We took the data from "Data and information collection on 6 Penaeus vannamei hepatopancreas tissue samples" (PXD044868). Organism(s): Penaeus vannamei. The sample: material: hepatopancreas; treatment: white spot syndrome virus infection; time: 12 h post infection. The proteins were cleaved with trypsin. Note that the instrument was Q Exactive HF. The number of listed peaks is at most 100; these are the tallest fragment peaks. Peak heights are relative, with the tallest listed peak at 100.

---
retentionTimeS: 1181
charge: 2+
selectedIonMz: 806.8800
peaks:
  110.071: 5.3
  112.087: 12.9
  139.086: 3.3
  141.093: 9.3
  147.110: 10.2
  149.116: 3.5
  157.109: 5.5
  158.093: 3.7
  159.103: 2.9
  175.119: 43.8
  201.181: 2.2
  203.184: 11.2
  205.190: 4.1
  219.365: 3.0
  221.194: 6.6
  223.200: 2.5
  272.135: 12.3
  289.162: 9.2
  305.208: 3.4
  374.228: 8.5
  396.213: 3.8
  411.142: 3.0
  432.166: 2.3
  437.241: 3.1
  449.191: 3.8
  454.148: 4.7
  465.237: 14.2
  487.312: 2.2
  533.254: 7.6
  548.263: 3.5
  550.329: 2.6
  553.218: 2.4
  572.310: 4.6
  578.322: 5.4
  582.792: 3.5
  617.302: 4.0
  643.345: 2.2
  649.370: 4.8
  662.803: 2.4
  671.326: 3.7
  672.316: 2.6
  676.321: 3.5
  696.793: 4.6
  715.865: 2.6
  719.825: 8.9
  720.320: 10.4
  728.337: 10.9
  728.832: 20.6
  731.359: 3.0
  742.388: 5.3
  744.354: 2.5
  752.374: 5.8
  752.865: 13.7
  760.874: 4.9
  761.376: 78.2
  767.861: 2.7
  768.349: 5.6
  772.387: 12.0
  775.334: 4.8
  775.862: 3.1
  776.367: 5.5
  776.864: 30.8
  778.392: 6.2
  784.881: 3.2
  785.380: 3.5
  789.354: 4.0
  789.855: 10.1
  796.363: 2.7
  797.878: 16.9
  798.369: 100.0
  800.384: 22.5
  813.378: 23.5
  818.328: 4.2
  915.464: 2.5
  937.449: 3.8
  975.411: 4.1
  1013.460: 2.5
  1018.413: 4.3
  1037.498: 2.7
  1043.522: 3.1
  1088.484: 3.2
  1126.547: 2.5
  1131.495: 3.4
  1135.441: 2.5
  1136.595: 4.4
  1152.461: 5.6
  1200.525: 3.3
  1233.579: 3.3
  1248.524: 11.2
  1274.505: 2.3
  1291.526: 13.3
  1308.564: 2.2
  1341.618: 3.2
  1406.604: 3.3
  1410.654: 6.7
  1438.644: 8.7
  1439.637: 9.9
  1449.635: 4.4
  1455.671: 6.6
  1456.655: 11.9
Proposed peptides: {"[iTRAQ8plex]-C[Carbamidomethyl]IAEHQVC[Carbamidomethyl]NR + a sodium ion in place of a proton (+21.982 Da) (site open)": 0.90}
Ion assignments:
- 175.119: y1
- 289.162: y2
- 449.191: y3
- 548.263: y4
- 676.321: y5
- 813.378: y6
- 465.237: b1
- 578.322: b2
- 649.370: b3
- 800.384: b4
- 937.449: b5
- 533.254: b6 2+
- 582.792: b7 2+
- 662.803: b8 2+
- 1438.644: b9
- 719.825: b9 2+
- 157.109: y1-H2O
- 158.093: y1-NH3
- 272.135: y2-NH3
- 432.166: y3-NH3
- 796.363: y6-NH3
- 1018.413: y8-NH3
- 1131.495: y9-NH3
- 437.241: a1
- 550.329: a2
- 772.387: a4
- 1410.654: a9
- 797.878: precursor-H2O 2+
- 798.369: precursor-NH3 2+
- 110.071: imm H
- 112.087: imm R-NH3
- 1439.637: b9 13C